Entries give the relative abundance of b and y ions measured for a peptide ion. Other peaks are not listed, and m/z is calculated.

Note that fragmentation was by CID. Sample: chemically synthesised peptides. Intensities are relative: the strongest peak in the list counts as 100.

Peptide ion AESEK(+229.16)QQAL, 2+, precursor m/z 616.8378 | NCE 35
mz 201.087 intens 2 "b2"
mz 288.119 intens 1 "b3"
mz 331.198 intens 3 "y3"
mz 417.162 intens 2 "b4"
mz 451.743 intens 8 "b6++"
mz 459.256 intens 4 "y4"
mz 473.282 intens 1 "y6++"
mz 515.772 intens 42 "b7++"
mz 516.798 intens 30 "y7++"
mz 551.291 intens 100 "b8++"
mz 581.319 intens 2 "y8++"
mz 774.419 intens 11 "b5"
mz 816.514 intens 5 "y5"
mz 902.478 intens 12 "b6"
mz 945.557 intens 1 "y6"
mz 1030.537 intens 2 "b7"
mz 1032.589 intens 2 "y7"

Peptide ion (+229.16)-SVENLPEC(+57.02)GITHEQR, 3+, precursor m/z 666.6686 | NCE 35
mz 285.143 intens 5 "y4++"
mz 303.178 intens 22 "y2"
mz 317.202 intens 2 "b1"
mz 335.667 intens 5 "y5++"
mz 392.209 intens 2 "y6++"
mz 416.271 intens 7 "b2"
mz 420.720 intens 4 "y7++"
mz 432.220 intens 11 "y3"
mz 500.735 intens 15 "y8++"
mz 545.313 intens 12 "b3"
mz 565.256 intens 2 "y9++"
mz 569.279 intens 21 "y4"
mz 613.783 intens 88 "y10++"
mz 659.356 intens 29 "b4"
mz 670.327 intens 11 "y5"
mz 727.346 intens 3 "y12++"
mz 772.440 intens 100 "b5"
mz 783.411 intens 12 "y6"
mz 840.432 intens 27 "y7"
mz 841.402 intens 11 "y14++"
mz 848.414 intens 43 "b13++"
mz 912.443 intens 11 "b14++"
mz 998.536 intens 14 "b7"
mz 1000.463 intens 18 "y8"
mz 1129.505 intens 7 "y9"
mz 1158.566 intens 2 "b8"
mz 1215.588 intens 6 "b9"
mz 1226.558 intens 20 "y10"
mz 1328.672 intens 3 "b10"
mz 1429.719 intens 2 "b11"

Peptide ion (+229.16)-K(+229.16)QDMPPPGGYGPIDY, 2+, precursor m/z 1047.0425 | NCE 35
mz 507.245 intens 3 "y4"
mz 564.266 intens 3 "y5"
mz 587.428 intens 6 "b1"
mz 626.860 intens 1 "b7++"
mz 655.371 intens 3 "b8++"
mz 683.881 intens 5 "b9++"
mz 715.487 intens 4 "b2"
mz 727.330 intens 2 "y6"
mz 765.413 intens 12 "b10++"
mz 784.351 intens 3 "y7"
mz 793.924 intens 13 "b11++"
mz 830.514 intens 78 "b3"
mz 841.373 intens 2 "y8"
mz 842.450 intens 4 "b12++"
mz 898.992 intens 13 "b13++"
mz 938.425 intens 11 "y9"
mz 956.506 intens 100 "b14++"
mz 961.554 intens 67 "b4"
mz 1035.478 intens 7 "y10"
mz 1058.607 intens 9 "b5"
mz 1132.531 intens 51 "y11"
mz 1155.660 intens 4 "b6"
mz 1263.571 intens 22 "y12"
mz 1309.734 intens 5 "b8"
mz 1366.755 intens 7 "b9"
mz 1529.819 intens 10 "b10"
mz 1586.840 intens 6 "b11"

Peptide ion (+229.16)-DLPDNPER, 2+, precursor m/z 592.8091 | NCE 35
mz 175.119 intens 4 "y1"
mz 304.162 intens 1 "y2"
mz 345.197 intens 18 "b1"
mz 401.214 intens 4 "y3"
mz 458.281 intens 14 "b2"
mz 515.257 intens 99 "y4"
mz 555.334 intens 2 "b3"
mz 630.284 intens 1 "y5"
mz 670.361 intens 100 "b4"
mz 727.337 intens 9 "y6"
mz 784.404 intens 12 "b5"
mz 840.421 intens 13 "y7"
mz 1010.499 intens 12 "b7"

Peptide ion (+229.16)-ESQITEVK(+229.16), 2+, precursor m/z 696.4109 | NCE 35
mz 359.213 intens 18 "b1"
mz 376.276 intens 37 "y1"
mz 446.245 intens 11 "b2"
mz 473.792 intens 3 "y6++"
mz 475.344 intens 37 "y2"
mz 574.303 intens 32 "b3"
mz 604.387 intens 14 "y3"
mz 687.387 intens 100 "b4"
mz 705.434 intens 30 "y4"
mz 788.435 intens 14 "b5"
mz 818.518 intens 24 "y5"
mz 917.478 intens 43 "b6"
mz 946.577 intens 10 "y6"
mz 1016.546 intens 32 "b7"
mz 1033.609 intens 36 "y7"

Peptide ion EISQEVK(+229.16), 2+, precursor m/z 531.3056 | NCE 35
mz 243.134 intens 4 "b2"
mz 330.166 intens 2 "b3"
mz 366.726 intens 7 "y4++"
mz 376.276 intens 100 "y1"
mz 410.242 intens 47 "y5++"
mz 458.225 intens 6 "b4"
mz 466.784 intens 3 "y6++"
mz 475.344 intens 59 "y2"
mz 587.267 intens 17 "b5"
mz 604.387 intens 31 "y3"
mz 686.336 intens 20 "b6"
mz 732.445 intens 6 "y4"
mz 819.477 intens 15 "y5"

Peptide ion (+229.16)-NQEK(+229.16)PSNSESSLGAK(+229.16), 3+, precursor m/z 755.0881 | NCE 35
mz 344.213 intens 9 "b1"
mz 376.276 intens 26 "y1"
mz 447.313 intens 13 "y2"
mz 460.766 intens 2 "y7++"
mz 472.272 intens 12 "b2"
mz 479.790 intens 51 "b4++"
mz 504.334 intens 68 "y3"
mz 528.316 intens 2 "b5++"
mz 561.304 intens 2 "y9++"
mz 571.832 intens 13 "b6++"
mz 601.314 intens 35 "b3"
mz 617.418 intens 26 "y4"
mz 628.854 intens 40 "b7++"
mz 653.346 intens 6 "y11++"
mz 672.370 intens 26 "b8++"
mz 704.450 intens 33 "y5"
mz 736.891 intens 88 "b9++"
mz 780.407 intens 30 "b10++"
mz 791.482 intens 44 "y6"
mz 823.923 intens 50 "b11++"
mz 831.975 intens 52 "y12++"
mz 880.465 intens 42 "b12++"
mz 896.496 intens 11 "y13++"
mz 908.976 intens 36 "b13++"
mz 920.525 intens 13 "y7"
mz 944.494 intens 24 "b14++"
mz 958.572 intens 17 "b4"
mz 960.526 intens 21 "y14++"
mz 1007.557 intens 13 "y8"
mz 1055.625 intens 100 "b5"
mz 1121.600 intens 6 "y9"
mz 1208.632 intens 3 "y10"
mz 1256.700 intens 2 "b7"
mz 1305.685 intens 25 "y11"
mz 1472.775 intens 2 "b9"